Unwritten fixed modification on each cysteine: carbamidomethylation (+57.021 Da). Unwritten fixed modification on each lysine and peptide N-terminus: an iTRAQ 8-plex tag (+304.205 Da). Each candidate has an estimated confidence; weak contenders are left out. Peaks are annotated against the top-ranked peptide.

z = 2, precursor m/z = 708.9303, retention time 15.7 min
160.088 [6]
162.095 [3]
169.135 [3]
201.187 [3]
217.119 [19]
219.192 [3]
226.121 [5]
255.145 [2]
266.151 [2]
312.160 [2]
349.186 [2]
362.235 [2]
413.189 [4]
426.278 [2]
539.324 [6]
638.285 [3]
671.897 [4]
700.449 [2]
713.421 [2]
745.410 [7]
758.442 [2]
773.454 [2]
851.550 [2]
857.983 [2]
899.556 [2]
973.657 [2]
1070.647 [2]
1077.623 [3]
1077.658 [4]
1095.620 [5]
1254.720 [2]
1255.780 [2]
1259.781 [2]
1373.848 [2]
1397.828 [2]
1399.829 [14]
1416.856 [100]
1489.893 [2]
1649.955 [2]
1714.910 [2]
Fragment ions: 362.235 b1; 255.145 y2-17; 758.442 b5-17; 1070.647 b8-18; 1416.856 parent
Putative peptide: GRGTVLLSGPR (0.60)
Observed mass: 1415.846 Da

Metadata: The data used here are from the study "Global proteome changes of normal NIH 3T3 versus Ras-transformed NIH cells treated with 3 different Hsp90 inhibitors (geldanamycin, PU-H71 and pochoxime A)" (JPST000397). organism=Mus musculus. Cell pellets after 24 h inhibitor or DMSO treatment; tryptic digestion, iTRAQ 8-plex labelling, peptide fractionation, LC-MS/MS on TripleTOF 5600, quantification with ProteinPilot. Enzyme: trypsin. The experiment used TripleTOF 5600 as its mass spectrometer.